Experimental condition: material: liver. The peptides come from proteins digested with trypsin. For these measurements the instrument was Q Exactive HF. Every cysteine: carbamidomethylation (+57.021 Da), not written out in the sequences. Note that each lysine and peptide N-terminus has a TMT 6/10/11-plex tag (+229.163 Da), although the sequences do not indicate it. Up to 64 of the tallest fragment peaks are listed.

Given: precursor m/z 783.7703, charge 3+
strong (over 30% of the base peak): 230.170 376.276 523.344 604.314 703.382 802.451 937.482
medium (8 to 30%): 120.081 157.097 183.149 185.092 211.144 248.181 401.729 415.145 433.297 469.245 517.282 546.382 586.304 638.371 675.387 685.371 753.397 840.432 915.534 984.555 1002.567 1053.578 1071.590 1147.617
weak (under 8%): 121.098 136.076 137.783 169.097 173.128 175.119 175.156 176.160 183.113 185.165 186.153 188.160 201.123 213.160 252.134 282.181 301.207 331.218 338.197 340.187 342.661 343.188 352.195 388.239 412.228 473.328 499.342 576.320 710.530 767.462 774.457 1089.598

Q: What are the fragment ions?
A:
m/z 376.276: y1 +K
m/z 523.344: y2 +F
m/z 638.371: y3 +D
m/z 753.397: y4 +D
m/z 840.432: y5 +S
m/z 937.482: y6 +P
m/z 469.245: y6++
m/z 1147.617: y8 +PL
m/z 331.218: b1 +T
m/z 388.239: b2 +G
m/z 517.282: b3 +E
m/z 604.314: b4 +S
m/z 703.382: b5 +V
m/z 802.451: b6 +V
m/z 915.534: b7 +L
m/z 1002.567: b8 +S
m/z 1089.598: b9 +S
m/z 586.304: b4-H2O
m/z 685.371: b5-H2O
m/z 984.555: b8-H2O
m/z 1071.590: b9-H2O
m/z 576.320: a4
m/z 675.387: a5
m/z 774.457: a6
m/z 157.097: int PS-CO
m/z 173.128: int LS-CO
m/z 183.113: int LS-H2O
m/z 183.149: int IP-CO
m/z 185.092: int PS
m/z 185.165: int VL-CO
m/z 201.123: int LS
m/z 211.144: int IP
m/z 213.160: int VL
m/z 415.145: int PSDD
m/z 120.081: imm. F
m/z 230.170: cleaved tag

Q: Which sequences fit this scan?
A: TGESVVLSSIPLPSDDFK, probability 0.99

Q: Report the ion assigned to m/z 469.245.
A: m/z 469.245 is identified as y6++, representing the last 6 residues (PSDDFK), charge 2+.